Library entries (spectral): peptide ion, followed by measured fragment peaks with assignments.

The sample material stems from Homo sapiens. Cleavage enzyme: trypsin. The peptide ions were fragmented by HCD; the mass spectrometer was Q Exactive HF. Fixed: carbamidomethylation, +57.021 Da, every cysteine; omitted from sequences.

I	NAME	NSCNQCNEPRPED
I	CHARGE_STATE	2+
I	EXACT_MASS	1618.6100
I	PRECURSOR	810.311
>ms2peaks
ion 129.103: 14
ion 136.075: 10
ion 171.134: 9
ion 173.879: 9
ion 174.087: 13 [a2]
ion 175.120: 21
ion 202.084: 12 [b2]
ion 249.161: 24
ion 254.164: 15 [PR internal]
ion 257.164: 16
ion 258.147: 18
ion 259.095: 14
ion 275.174: 22
ion 277.156: 21
ion 360.140: 20 [y3]
ion 362.112: 18 [b3]
ion 386.205: 17
ion 407.202: 12
ion 533.263: 24
ion 536.241: 13
ion 596.271: 11 [y5-NH3]
ion 613.299: 100 [y5]
ion 664.304: 13
ion 669.068: 10
ion 697.281: 10
ion 699.931: 14
ion 724.309: 15
ion 725.273: 20
ion 742.322: 22 [y6]
ion 746.384: 13
ion 766.309: 12
ion 792.355: 19
ion 793.372: 17
ion 856.380: 22 [y7]
ion 1016.427: 52 [y8]
ion 1127.456: 14 [y9-NH3]
ion 1144.479: 18 [y9]
ion 1146.505: 15
ion 1157.419: 10
ion 1258.515: 27 [y10]
P(correct): 99%

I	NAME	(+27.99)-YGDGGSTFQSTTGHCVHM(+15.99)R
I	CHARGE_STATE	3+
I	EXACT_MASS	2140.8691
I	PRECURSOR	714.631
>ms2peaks
ion 110.073: 36 [imm H]
ion 129.103: 41
ion 136.077: 37 [imm Y]
ion 159.078: 38 [TG internal]
ion 164.072: 65 [a1]
ion 171.078: 22
ion 175.120: 88 [y1]
ion 192.068: 23 [b1]
ion 230.083: 30
ion 249.089: 89 [b2]
ion 364.115: 44 [b3]
ion 421.139: 28 [b4]
ion 459.215: 22 [y3]
ion 601.266: 31 [y10++]
ion 624.286: 23
ion 624.784: 29
ion 654.314: 27 [y5-CH4SO]
ion 656.787: 27 [y11-NH3++]
ion 665.296: 30 [y11++]
ion 682.831: 42
ion 697.320: 22
ion 698.427: 21
ion 706.321: 21
ion 706.836: 32
ion 716.421: 100
ion 718.310: 23 [y5]
ion 721.312: 29
ion 738.828: 37 [y12++]
ion 789.352: 24 [y13++]
ion 829.378: 22
ion 848.404: 24
ion 849.392: 24
ion 861.397: 23
ion 908.382: 33
ion 912.396: 29 [y7]
ion 949.440: 24 [y8-CH4SO]
ion 950.458: 27
ion 1013.438: 27 [y8]
ion 1137.531: 40 [y10-CH4SO]
ion 1201.529: 28 [y10]
P(correct): 90%